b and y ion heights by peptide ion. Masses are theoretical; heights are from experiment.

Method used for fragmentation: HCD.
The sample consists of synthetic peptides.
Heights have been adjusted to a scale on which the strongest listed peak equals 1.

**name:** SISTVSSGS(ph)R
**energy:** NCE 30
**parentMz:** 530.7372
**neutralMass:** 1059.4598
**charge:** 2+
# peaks
	175.12   0.13 (y1)
	201.12   0.69 (b2)
	288.16   0.13 (b3)
	389.20   0.05 (b4)
	486.17   0.12 (y4)
	573.20   0.52 (y5)
	575.30   0.08 (b6)
	672.27   0.19 (y6)
	773.32   0.15 (y7)
	860.35   1.00 (y8)

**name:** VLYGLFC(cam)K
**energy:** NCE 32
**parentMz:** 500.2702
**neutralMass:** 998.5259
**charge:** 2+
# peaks
	147.11   0.03 (y1)
	213.16   0.34 (b2)
	307.14   0.39 (y2)
	394.19   0.05 (y6^2)
	454.21   0.27 (y3)
	567.30   0.10 (y4)
	624.32   0.45 (y5)
	787.38   1.00 (y6)
	900.46   0.18 (y7)

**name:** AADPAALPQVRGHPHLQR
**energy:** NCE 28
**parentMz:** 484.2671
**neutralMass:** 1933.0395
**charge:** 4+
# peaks
	143.08   0.23 (b2)
	175.12   0.02 (y1)
	258.11   0.18 (b3)
	277.16   0.03 (y4^2)
	303.18   0.01 (y2)
	325.69   0.24 (y5^2)
	355.16   0.10 (b4)
	416.26   0.04 (y3)
	442.25   0.40 (y11^3)
	479.94   0.16 (y12^3)
	500.78   0.03 (y8^2)
	503.62   0.22 (y13^3)
	527.30   0.30 (y14^3)
	553.32   0.02 (y4)
	559.65   0.67 (y15^3)
	598.00   0.05 (y16^3)
	614.34   0.02 (y10^2)
	650.37   0.05 (y5)
	662.87   1.00 (y11^2)
	719.41   0.21 (y12^2)
	754.93   0.46 (y13^2)
	790.45   0.33 (y14^2)

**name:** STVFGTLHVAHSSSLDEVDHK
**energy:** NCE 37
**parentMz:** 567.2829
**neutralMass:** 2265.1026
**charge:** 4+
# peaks
	147.11   0.18 (y1)
	189.09   0.69 (b2)
	284.17   1.00 (y2)
	371.67   0.02 (y6^2)
	399.20   0.31 (y3)
	413.22   0.03 (b12^3)
	428.21   0.04 (y7^2)
	471.24   0.05 (b14^3)
	471.73   0.06 (y8^2)
	498.27   0.20 (y4)
	515.25   0.04 (y9^2)
	520.92   0.05 (y14^3)
	558.61   0.02 (y15^3)
	558.76   0.04 (y10^2)
	592.30   0.04 (y16^3)
	611.30   0.07 (y17^3)
	627.31   0.33 (y5)
	660.33   0.05 (y18^3)
	662.81   0.04 (y12^2)
	712.34   0.08 (y13^2)
	742.34   0.45 (y6)
	780.87   0.15 (y14^2)
	820.41   0.03 (b16^2)
	837.42   0.11 (y15^2)
	855.42   0.15 (y7)
	887.94   0.03 (y16^2)
	916.45   0.12 (y17^2)
	942.45   0.23 (y8)
	989.98   0.07 (y18^2)
	1029.48   0.20 (y9)
	1116.52   0.22 (y10)
	1253.58   0.13 (y11)
	1324.61   0.19 (y12)
	1423.68   0.06 (y13)

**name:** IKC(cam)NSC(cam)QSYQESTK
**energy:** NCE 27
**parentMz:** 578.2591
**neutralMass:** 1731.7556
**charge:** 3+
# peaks
	147.11   0.07 (y1)
	242.19   0.14 (b2)
	248.16   0.08 (y2)
	296.65   0.02 (y5^2)
	302.15   0.07 (b5^2)
	335.19   0.19 (y3)
	378.18   0.15 (y6^2)
	382.16   0.12 (b6^2)
	402.22   0.05 (b3)
	421.70   0.05 (y7^2)
	446.19   0.12 (b7^2)
	464.24   0.25 (y4)
	485.73   0.05 (y8^2)
	489.71   0.13 (b8^2)
	516.26   0.06 (b4)
	565.74   0.09 (y9^2)
	571.24   0.03 (b9^2)
	592.29   0.54 (y5)
	603.29   0.11 (b5)
	609.26   0.03 (y10^2)
	635.27   0.02 (b10^2)
	699.79   0.02 (b11^2)
	746.30   0.14 (y12^2)
	755.36   0.63 (y6)
	763.32   0.13 (b6)
	793.83   0.04 (b13^2)
	810.34   0.47 (y13^2)
	842.39   1.00 (y7)
	891.38   0.08 (b7)
	970.45   0.25 (y8)
	978.41   0.07 (b8)
	1130.48   0.02 (y9)
	1141.48   0.03 (b9)
	1217.51   0.02 (y10)

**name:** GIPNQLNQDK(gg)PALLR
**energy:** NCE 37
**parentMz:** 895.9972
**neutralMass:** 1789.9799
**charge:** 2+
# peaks
	175.12   0.35 (y1)
	288.20   0.17 (y2)
	401.29   0.11 (y3)
	472.32   0.09 (y4)
	569.38   1.00 (y5)
	811.51   0.87 (y6)
	926.54   0.39 (y7)
	1054.60   0.37 (y8)
	1168.64   0.82 (y9)
	1281.73   0.42 (y10)
	1409.79   0.14 (y11)
	1523.83   0.14 (y12)

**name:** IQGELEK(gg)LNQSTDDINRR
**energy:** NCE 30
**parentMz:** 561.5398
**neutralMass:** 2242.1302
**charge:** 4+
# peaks
	175.12   0.08 (y1)
	242.15   0.33 (b2)
	279.68   0.17 (y4^2)
	297.15   0.01 (y7^3)
	299.17   0.04 (b3)
	337.19   0.16 (y5^2)
	394.70   0.02 (y6^2)
	428.21   0.06 (b4)
	445.23   0.07 (y7^2)
	488.74   0.32 (y8^2)
	525.27   0.10 (y12^3)
	552.77   0.32 (y9^2)
	558.35   0.05 (y4)
	568.29   0.09 (y13^3)
	605.98   0.32 (y14^3)
	609.79   1.00 (y10^2)
	649.00   0.10 (y15^3)
	666.34   0.83 (y11^2)
	668.00   0.33 (y16^3)
	670.34   0.03 (b6)
	673.37   0.05 (y5)
	710.69   0.03 (y17^3)
	728.38   0.02 (b12^2)
	785.89   0.02 (b13^2)
	787.41   0.43 (y12^2)
	788.40   0.14 (y6)
	843.40   0.09 (b14^2)
	851.93   0.36 (y13^2)
	899.94   0.02 (b15^2)
	908.47   0.19 (y14^2)
	912.48   0.02 (b7)
	972.99   0.02 (y15^2)
	1001.50   0.03 (y16^2)

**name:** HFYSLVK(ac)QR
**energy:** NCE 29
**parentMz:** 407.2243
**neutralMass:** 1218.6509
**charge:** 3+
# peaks
	175.12   0.15 (y1)
	237.15   0.05 (y3^2)
	285.13   0.29 (b2)
	286.68   0.04 (y4^2)
	303.18   0.27 (y2)
	448.20   0.15 (b3)
	473.28   1.00 (y3)
	535.23   0.26 (b4)
	572.35   0.44 (y4)
	648.31   0.17 (b5)

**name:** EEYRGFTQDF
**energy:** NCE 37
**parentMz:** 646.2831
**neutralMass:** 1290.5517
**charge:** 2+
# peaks
	166.09   1.00 (y1)
	259.09   0.13 (b2)
	281.11   0.31 (y2)
	578.26   0.16 (b4)
	635.28   0.12 (b5)
	782.35   0.15 (b6)
	883.39   0.20 (b7)
	1011.45   0.15 (b8)
	1033.47   0.07 (y8)
	1126.48   0.29 (b9)

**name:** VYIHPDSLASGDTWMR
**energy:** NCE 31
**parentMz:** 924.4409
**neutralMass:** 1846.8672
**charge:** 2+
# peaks
	175.12   0.06 (y1)
	263.14   0.20 (b2)
	376.22   0.02 (b3)
	513.28   0.16 (b4)
	593.29   0.16 (y4)
	668.30   0.03 (y12^2)
	736.83   0.16 (y13^2)
	852.37   0.04 (y7)
	874.91   0.03 (y15^2)
	923.40   0.08 (y8)
	1036.49   0.03 (y9)
	1123.52   0.21 (y10)
	1238.55   0.13 (y11)
	1255.60   0.02 (b12)
	1335.60   1.00 (y12)
	1356.64   0.02 (b13)
	1472.66   0.08 (y13)

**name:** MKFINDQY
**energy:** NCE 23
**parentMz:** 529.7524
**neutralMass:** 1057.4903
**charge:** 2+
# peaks
	182.08   1.00 (y1)
	260.14   0.31 (b2)
	310.14   0.14 (y2)
	375.19   0.11 (b6^2)
	407.21   0.14 (b3)
	425.17   0.07 (y3)
	439.22   0.14 (b7^2)
	520.30   0.45 (b4)
	539.21   0.25 (y4)
	634.34   0.13 (b5)
	652.29   0.05 (y5)
	749.37   0.21 (b6)
	799.36   0.23 (y6)
	877.42   0.61 (b7)
	927.46   0.16 (y7)

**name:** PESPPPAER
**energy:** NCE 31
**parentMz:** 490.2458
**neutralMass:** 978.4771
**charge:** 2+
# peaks
	175.12   0.12 (y1)
	227.10   0.63 (b2)
	285.16   0.17 (y5^2)
	314.13   0.30 (b3)
	333.68   0.40 (y6^2)
	377.20   0.07 (y7^2)
	472.25   0.17 (y4)
	569.30   0.45 (y5)
	666.36   0.67 (y6)
	753.39   1.00 (y7)
	882.43   0.32 (y8)